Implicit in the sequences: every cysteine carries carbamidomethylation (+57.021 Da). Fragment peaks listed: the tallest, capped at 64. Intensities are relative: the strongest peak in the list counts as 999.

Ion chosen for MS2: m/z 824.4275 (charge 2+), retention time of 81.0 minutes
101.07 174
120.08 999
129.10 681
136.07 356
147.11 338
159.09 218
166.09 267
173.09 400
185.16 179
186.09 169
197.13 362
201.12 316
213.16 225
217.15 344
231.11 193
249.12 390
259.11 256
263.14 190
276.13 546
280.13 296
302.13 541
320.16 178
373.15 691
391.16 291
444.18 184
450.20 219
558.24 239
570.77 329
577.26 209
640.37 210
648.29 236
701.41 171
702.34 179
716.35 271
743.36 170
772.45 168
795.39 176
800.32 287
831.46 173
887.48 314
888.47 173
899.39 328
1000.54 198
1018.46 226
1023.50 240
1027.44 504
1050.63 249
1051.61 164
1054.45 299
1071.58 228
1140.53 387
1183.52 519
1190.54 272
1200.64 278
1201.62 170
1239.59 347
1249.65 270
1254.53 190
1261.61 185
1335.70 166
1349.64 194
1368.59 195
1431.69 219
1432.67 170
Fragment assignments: y2 +VV (217.15), y7 (701.41), y8 +A (772.45), y9 +D (887.48), y10 +L (1000.54), y11 +A (1071.58), y12 +E (1200.64), b2 +TA (173.09), b3 +F (320.16), b5 +QE (577.26), b6 +A (648.29), b10 (1018.46), b12 +GD (1190.54), b14 +KL (1431.69), b14^2 (716.35), b7-18 (743.36), imm Q (101.07), imm F (120.08)
Assignment: TAFQEALDAAGDKLVV
Estimated confidence: secure, 99%
Modified residues: none; Calculated mass: 1646.8516 Da; Matched intensity: 28%; Cleavages seen: 11 of 15; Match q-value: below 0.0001; Protein's organism: Homo sapiens; Precursor neutral mass: 1646.840 Da

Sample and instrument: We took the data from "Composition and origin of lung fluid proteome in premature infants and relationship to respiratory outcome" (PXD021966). Sample from Homo sapiens. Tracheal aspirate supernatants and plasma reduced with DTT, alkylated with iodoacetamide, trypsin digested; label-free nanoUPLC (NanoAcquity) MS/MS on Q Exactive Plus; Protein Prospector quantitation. Conditions of this sample: material: tracheal aspirate; clinical group: intubated premature infant with lung injury. The proteins underwent trypsin digestion. Fragmentation technique: HCD.